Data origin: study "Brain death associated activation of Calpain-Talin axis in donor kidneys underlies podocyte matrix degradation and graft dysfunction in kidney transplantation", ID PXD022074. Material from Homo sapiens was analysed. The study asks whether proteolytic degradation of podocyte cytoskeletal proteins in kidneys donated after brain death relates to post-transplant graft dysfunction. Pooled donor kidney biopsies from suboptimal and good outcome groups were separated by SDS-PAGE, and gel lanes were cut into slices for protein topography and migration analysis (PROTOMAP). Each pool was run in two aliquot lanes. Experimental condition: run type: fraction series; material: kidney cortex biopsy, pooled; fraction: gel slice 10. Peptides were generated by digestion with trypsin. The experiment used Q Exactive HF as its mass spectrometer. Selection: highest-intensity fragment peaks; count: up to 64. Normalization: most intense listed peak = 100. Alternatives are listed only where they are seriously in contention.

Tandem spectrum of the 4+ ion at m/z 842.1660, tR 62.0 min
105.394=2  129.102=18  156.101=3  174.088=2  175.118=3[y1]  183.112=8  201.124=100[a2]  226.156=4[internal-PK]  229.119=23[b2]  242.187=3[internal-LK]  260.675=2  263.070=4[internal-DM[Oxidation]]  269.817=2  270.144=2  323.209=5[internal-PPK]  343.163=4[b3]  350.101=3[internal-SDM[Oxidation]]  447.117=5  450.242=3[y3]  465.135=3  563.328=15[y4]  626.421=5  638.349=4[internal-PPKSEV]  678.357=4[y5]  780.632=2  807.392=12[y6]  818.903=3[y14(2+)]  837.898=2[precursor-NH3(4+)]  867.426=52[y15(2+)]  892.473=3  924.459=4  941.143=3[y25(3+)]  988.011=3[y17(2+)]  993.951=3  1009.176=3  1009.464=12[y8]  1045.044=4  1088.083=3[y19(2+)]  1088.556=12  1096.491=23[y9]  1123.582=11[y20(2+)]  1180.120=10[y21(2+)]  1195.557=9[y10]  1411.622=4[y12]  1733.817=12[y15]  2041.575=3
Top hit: DLNSDM[Oxidation]DSILASLKLPPKSEVSSDEDIQFR
Confidence: confident
Mods: oxidation on M6 | Elemental formula: C143H233N37O54S | Theoretical neutral mass: 3364.6344 Da | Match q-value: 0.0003 | Source protein: Trifunctional enzyme subunit alpha, mitochondrial (HADHA, P40939) | Order not fixed by the main ion series: D1-L2, S4-D5, M6-I9, S12-L13, K14-L15, P17-K18, S19-E20, S23-D24, Q28-F29